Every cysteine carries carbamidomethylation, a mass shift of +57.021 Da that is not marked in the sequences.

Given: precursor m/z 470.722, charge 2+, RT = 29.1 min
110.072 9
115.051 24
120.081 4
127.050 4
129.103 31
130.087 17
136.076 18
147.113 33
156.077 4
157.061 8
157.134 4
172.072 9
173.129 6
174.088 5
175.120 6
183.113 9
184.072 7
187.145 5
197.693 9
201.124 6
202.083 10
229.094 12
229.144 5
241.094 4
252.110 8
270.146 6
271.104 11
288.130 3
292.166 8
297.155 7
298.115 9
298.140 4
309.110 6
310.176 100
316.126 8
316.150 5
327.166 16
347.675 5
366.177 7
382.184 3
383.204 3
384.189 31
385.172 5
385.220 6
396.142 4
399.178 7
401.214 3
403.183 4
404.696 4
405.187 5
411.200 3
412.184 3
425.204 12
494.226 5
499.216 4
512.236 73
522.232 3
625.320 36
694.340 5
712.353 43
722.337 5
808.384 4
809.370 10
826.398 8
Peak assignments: 147.113 y1 | 310.176 y2 | 425.204 y3 | 512.236 y4 | 625.320 y5 | 712.353 y6 | 826.398 y7 | 115.051 b2 | 229.094 b3 | 316.126 b4 | 129.103 y1-H2O | 130.087 y1-NH3 | 292.166 y2-H2O | 494.226 y4-H2O | 694.340 y6-H2O | 347.675 y6-H2O 2+ | 808.384 y7-H2O | 809.370 y7-NH3 | 404.696 y7-H2O 2+ | 405.187 y7-NH3 2+ | 298.115 b4-H2O | 411.200 b5-H2O | 412.184 b5-NH3 | 499.216 b6-NH3 | 288.130 a4 | 172.072 int(GN) | 173.129 int(SL-CO) | 174.088 int(NS-CO) | 183.113 int(SL-H2O) | 184.072 int(NS-H2O) | 201.124 int(SL) | 202.083 int(NS) | 298.140 int(LSD-H2O) | 316.150 int(LSD) | 403.183 int(SLSD) | 136.076 Imm-Y
Best candidate: GGNSLSDYK
Certainty: near certain, 99%
Monoisotopic mass: 939.4298 Da; Share of listed intensity explained: 74%; Bonds covered: 7 of 8; Precursor neutral mass: 939.429 Da

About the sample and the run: Organism(s): Homo sapiens. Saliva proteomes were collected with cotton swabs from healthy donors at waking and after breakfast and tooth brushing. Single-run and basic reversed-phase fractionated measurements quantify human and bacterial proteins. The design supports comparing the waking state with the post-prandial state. Sample conditions: material: saliva; clinical group: healthy; fraction: 3. The proteins underwent trypsin digestion. The fragmentation method was HCD.